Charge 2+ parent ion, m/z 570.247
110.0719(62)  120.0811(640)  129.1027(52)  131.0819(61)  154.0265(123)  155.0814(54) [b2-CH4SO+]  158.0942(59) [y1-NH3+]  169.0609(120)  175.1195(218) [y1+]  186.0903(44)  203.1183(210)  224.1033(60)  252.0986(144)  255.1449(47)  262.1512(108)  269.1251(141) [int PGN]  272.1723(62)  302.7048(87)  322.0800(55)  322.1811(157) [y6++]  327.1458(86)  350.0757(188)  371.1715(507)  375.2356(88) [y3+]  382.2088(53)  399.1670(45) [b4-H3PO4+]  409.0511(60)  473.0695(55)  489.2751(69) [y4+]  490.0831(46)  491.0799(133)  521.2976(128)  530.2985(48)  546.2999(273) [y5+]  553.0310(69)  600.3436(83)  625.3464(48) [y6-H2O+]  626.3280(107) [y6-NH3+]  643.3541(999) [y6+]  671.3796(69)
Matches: {"M[Oxidation]APT[Phospho]PGNSLR": 0.99}
PTMs: oxidation on M1 and phosphorylation on T4 | Chemical formula: C43H75N14O18PS | Explained intensity: 40% | Bonds covered: 5 of 9

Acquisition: In terms of species, the sample is from Neurospora crassa. The sample: strain: FGSC 2489; genotype: wild type; medium: Vogel's salts, pre-grown on 2% sucrose; treatment: cellobiose; dose: 0.5%; time: 2 minute; extract: IMAC phosphopeptide enrichment. Instrument used: Q Exactive.